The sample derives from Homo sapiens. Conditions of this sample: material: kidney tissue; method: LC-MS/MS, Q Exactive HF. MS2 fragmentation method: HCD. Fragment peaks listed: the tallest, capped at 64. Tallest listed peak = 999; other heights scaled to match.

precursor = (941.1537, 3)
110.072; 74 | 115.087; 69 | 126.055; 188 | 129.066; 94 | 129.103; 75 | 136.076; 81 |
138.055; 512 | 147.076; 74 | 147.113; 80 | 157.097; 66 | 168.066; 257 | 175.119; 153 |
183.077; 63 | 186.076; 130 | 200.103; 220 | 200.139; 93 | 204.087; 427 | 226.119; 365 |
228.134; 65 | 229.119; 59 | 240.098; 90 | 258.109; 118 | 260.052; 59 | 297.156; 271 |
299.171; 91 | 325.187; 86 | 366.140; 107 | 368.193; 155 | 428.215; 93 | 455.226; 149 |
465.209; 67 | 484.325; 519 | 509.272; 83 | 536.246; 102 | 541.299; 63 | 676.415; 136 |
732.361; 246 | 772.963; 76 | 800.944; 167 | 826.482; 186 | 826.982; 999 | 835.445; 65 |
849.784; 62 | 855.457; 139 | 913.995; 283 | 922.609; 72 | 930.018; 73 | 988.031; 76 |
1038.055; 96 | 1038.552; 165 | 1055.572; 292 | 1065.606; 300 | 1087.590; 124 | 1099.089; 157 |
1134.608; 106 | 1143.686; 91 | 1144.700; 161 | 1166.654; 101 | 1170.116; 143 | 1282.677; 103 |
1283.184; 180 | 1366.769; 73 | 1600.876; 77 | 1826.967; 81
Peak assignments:
y1 175.119
y4 484.325
y10 1065.606
y11 1166.654
y13 1366.769
y15 1600.876
y15++ 800.944
y17 1826.967
y17++ 913.995
y20++ 1055.572
y21++ 1099.089
y22++ 1134.608
y23++ 1170.116
y25++ 1282.677
y25+++ 855.457
b2 258.109
b2-H2O 240.098
b4-H2O 465.209
b5-H2O 536.246
int(PQA) 297.156
int(VAQ) 299.171
int(PQAA) 368.193
int(PQAAS) 455.226
imm(H) 110.072
y25++ M+1 1283.184
Interpretation: Q[+0.9840]QPQAASPSVPEPHSLTPVAQADPLVR
Chance of being right: 65%
Not ruled out: QQ[+0.9840]PQAASPSVPEPHSLTPVAQADPLVR (prob. 25%)
Too few site-determining ions to place the modification firmly.